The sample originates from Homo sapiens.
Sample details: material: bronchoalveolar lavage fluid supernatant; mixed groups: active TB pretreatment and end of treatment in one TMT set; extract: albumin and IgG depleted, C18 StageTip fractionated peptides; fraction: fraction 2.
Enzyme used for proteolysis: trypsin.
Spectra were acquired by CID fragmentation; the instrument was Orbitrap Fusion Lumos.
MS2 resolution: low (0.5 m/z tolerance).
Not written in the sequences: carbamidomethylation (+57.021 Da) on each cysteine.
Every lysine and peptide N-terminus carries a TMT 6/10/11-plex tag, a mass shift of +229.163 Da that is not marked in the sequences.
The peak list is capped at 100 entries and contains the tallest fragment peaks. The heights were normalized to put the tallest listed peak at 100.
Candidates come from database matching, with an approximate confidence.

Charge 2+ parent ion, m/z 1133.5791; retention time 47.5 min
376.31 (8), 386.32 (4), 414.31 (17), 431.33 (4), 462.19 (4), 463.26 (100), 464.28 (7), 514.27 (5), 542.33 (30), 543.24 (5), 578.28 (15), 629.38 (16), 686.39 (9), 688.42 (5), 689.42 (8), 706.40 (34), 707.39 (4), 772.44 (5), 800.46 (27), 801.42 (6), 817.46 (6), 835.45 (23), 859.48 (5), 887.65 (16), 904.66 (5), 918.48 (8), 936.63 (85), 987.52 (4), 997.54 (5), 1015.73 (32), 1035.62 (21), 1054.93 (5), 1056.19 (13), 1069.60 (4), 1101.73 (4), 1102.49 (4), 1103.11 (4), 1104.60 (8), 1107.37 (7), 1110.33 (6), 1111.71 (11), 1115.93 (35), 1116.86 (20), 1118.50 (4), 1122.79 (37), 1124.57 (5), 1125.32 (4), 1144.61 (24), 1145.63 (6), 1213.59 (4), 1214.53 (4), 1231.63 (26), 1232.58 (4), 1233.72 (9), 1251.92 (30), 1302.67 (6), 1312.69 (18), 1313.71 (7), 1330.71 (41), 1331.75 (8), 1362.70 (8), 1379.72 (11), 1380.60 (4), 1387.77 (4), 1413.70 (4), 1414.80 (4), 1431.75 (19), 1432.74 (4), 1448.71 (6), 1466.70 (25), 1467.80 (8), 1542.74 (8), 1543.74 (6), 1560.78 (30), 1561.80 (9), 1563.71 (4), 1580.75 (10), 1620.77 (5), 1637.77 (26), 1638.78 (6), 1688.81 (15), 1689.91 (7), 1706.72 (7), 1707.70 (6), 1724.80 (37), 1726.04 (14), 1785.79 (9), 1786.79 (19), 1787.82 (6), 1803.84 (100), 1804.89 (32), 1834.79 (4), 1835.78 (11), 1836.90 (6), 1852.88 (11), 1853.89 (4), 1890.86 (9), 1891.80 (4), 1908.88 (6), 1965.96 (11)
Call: ALQSGNSQESVTEQDSK 0.99
Modifications: only the fixed ones
Backbone bonds with an ion: 16 of 16
Observed mass: 2265.144 Da
Cleavage: one end was not made by the enzyme
Residues whose order the peaks leave open: none
What each peak is:
mz,ion
376.31,y1+
386.32,a2+
414.31,b2+
463.26,y2+
464.28,y2+ 13C
514.27,a3+
542.33,b3+
543.24,b3+ 13C
578.28,y3+
629.38,b4+
686.39,b5+
688.42,y4-H2O+
689.42,y4-NH3+
706.40,y4+
707.39,y4+ 13C
772.44,a6+
800.46,b6+
801.42,b6+ 13C
817.46,y5-H2O+
835.45,y5+
859.48,a7+
887.65,b7+
918.48,y6-H2O+
936.63,y6+
987.52,a8+
997.54,b8-H2O+
1015.73,b8+
1035.62,y7+
1104.60,y8-H2O+
1122.79,y8+
1124.57,precursor-H2O++
1144.61,b9+
1145.63,b9+ 13C
1213.59,b10-H2O+
1214.53,b10-NH3+
1231.63,b10+
1232.58,b10+ 13C
1233.72,y9-H2O+
1302.67,a11+
1312.69,b11-H2O+
1330.71,b11+
1331.75,b11+ 13C
1362.70,y10-NH3+
1379.72,y10+
1380.60,y10+ 13C
1413.70,b12-H2O+
1431.75,b12+
1432.74,b12+ 13C
1448.71,y11-H2O+
1466.70,y11+
1467.80,y11+ 13C
1542.74,b13-H2O+
1560.78,b13+
1561.80,b13+ 13C
1563.71,y12-NH3+
1580.75,y12+
1620.77,y13-NH3+
1637.77,y13+
1638.78,y13+ 13C
1688.81,b14+
1689.91,b14+ 13C
1724.80,y14+
1785.79,b15-H2O+
1786.79,b15-NH3+
1787.82,b15-NH3+ 13C
1803.84,b15+
1804.89,b15+ 13C
1834.79,y15-H2O+
1835.78,y15-NH3+
1836.90,y15-NH3+ 13C
1852.88,y15+
1853.89,y15+ 13C
1890.86,b16+
1891.80,b16+ 13C
1965.96,y16+